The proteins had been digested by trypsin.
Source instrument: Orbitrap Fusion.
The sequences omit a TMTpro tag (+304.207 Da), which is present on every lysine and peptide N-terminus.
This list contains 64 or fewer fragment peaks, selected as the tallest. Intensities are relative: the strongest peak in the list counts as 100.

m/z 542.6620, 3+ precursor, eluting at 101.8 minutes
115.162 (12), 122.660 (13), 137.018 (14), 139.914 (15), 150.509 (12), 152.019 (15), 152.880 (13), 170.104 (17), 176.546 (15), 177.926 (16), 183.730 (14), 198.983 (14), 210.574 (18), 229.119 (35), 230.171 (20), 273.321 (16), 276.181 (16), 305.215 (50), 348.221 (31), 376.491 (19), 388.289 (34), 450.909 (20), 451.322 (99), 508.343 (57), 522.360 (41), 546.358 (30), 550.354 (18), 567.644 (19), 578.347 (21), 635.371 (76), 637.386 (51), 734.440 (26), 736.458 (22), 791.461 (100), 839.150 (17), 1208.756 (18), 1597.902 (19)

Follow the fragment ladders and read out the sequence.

Since the precursor at m/z 542.6620 has charge 3+, its neutral mass is 1624.964 Da.

Starting from water plus a proton (19.018), the y series reads from the C-terminus:
y1 451.322: +432.304 = K(+304.21)
y2 508.343: +57.021 = G
y3 637.386: +129.043 = E
y4 736.458: +99.072 = V
Interval from the last y ion to the full peptide (MH+): 889.51 = a stretch of undetermined residues

b series, read from the N-terminus, starting from a proton (1.007):
b? 578.347: +577.340 = a stretch of undetermined residues
b? 635.371: +57.024 = G
b? 734.440: +99.069 = V
b? 791.461: +57.021 = G

The complement of y 736.458 lies 99.06 from b 791.461: V

Putting the steps together: [gap 577.340]GVGVVEGK. This is not a full sequence.

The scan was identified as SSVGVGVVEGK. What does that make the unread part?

577.340 Da is (+304.21)-SSV, whose residues add up to 577.340.
Calculated mass 1624.965 Da; observed 1624.964 Da.

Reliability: almost certain, 99%
Matched peaks: 451.322 y1 | 508.343 y2 | 637.386 y3 | 736.458 y4 | 578.347 b3 | 635.371 b4 | 734.440 b5 | 791.461 b6 | 550.354 a3 | 229.119 int(VE) | 305.215 tag ion